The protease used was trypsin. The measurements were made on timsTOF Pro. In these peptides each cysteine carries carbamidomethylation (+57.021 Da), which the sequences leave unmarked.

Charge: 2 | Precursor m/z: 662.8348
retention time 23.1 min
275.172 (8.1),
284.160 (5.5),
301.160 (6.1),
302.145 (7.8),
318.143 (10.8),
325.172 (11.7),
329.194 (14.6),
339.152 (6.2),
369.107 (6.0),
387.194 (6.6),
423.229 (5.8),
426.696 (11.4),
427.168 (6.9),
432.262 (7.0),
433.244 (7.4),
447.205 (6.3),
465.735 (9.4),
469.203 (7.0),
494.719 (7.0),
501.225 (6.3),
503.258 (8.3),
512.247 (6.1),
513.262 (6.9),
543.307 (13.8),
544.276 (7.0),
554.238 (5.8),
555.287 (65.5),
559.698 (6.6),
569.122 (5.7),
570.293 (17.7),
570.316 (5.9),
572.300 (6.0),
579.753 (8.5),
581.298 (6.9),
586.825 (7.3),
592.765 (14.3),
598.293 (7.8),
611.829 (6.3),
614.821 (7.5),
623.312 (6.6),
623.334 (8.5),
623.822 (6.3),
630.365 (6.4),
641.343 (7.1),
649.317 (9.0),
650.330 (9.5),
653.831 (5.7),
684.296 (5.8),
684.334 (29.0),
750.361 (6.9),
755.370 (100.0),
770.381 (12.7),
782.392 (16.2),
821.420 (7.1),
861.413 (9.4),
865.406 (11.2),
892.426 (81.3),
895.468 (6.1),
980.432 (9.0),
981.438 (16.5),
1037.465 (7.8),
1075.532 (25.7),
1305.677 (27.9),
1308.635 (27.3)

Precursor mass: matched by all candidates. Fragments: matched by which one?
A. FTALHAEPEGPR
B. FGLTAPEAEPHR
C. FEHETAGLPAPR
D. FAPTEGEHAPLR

A; FTALHAEPEGPR. Number of matched b and y ions: 10 for A, 0 for B, 0 for C and 1 for D.

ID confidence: very strong
Annotated peaks: b3-H2O (302.145), y3 (329.194), b4 (433.244), y9^2 (503.258), y5 (555.287), b5 (570.293), b6-H2O (623.334), b6 (641.343), prec-H2O^2 (653.831), y6 (684.334), y7 (755.370), b7 (770.381), y8 (892.426)